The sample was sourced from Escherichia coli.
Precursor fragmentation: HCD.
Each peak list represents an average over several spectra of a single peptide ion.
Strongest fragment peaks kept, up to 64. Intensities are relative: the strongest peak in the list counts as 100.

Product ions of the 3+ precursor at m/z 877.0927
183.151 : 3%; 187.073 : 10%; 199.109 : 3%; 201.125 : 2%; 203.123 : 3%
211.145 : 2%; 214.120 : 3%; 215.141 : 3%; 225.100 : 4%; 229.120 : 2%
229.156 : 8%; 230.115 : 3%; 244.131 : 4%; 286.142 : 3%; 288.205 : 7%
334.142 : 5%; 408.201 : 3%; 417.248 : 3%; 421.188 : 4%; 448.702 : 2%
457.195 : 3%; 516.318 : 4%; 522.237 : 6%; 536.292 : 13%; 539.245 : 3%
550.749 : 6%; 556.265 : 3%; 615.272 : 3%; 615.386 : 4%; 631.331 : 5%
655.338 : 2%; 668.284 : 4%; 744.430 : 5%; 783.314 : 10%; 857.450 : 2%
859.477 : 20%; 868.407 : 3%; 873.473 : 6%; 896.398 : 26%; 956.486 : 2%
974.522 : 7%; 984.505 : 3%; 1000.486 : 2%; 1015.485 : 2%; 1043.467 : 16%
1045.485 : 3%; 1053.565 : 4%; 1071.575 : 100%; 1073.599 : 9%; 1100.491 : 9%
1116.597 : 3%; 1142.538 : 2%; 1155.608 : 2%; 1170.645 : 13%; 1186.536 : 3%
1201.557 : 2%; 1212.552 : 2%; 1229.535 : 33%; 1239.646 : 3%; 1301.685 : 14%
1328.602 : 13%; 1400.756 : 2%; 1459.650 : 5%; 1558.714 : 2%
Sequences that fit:
  (carb)-LHNMEDLFGEVMVPTEEVVEIR: 99%
Modifications: carbamylation on the N-terminus | Molecular formula: C114H181N29O38S2 | From protein: Transcription termination/antitermination protein NusG (nusG, P0AFG0) | Location: 32-53 | Organism: Escherichia coli
What each peak is:
* 187.073 = int(GE)
* 199.109 = int(PT)
* 201.125 = int(DL-CO)
* 229.120 = int(DL)
* 286.142 = int(GEV)
* 288.205 = y2
* 334.142 = int(FGE)
* 408.201 = b3
* 417.248 = y3
* 448.702 = b7 2+
* 457.195 = int(PTEE)
* 516.318 = y4
* 522.237 = b8 2+
* 536.292 = y9 2+
* 539.245 = b4
* 550.749 = b9 2+
* 556.265 = int(PTEEV)
* 615.272 = b10 2+
* 615.386 = y5
* 655.338 = int(PTEEVV)
* 668.284 = b5
* 744.430 = y6
* 783.314 = b6
* 868.407 = a7
* 873.473 = y7
* 896.398 = b7
* 974.522 = y8
* 1015.485 = a8
* 1043.467 = b8
* 1053.565 = y9-H2O
* 1071.575 = y9
* 1100.491 = b9
* 1170.645 = y10
* 1229.535 = b10
* 1301.685 = y11
* 1328.602 = b11
* 1400.756 = y12
* 1459.650 = b12
* 1558.714 = b13